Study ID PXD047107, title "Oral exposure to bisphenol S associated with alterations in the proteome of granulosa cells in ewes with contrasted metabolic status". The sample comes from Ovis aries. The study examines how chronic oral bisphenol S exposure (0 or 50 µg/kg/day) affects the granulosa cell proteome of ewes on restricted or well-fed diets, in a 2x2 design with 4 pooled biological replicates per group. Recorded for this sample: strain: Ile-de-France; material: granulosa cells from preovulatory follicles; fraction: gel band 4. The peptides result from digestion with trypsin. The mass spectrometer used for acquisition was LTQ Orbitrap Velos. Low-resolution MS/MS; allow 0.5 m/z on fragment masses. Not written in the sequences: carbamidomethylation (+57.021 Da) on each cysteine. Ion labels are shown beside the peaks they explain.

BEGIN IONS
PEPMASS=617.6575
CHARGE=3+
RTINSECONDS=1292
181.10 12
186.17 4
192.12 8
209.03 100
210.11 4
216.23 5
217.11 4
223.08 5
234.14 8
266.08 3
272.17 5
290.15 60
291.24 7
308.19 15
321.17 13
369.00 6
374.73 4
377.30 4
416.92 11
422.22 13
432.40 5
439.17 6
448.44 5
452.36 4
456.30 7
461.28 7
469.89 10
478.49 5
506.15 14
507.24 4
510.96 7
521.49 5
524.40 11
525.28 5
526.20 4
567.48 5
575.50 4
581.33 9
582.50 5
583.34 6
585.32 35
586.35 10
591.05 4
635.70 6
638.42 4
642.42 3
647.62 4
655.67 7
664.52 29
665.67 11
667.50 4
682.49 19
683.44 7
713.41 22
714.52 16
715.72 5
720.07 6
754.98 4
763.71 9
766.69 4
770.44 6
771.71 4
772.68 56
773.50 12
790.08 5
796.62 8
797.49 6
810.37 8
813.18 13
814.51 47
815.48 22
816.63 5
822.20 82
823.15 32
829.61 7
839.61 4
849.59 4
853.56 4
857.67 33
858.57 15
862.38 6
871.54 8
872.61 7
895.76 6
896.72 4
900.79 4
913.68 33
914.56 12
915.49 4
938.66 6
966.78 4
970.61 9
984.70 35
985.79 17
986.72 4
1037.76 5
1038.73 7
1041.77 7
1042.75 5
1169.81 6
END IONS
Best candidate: none found
Neutral mass: 1849.951 Da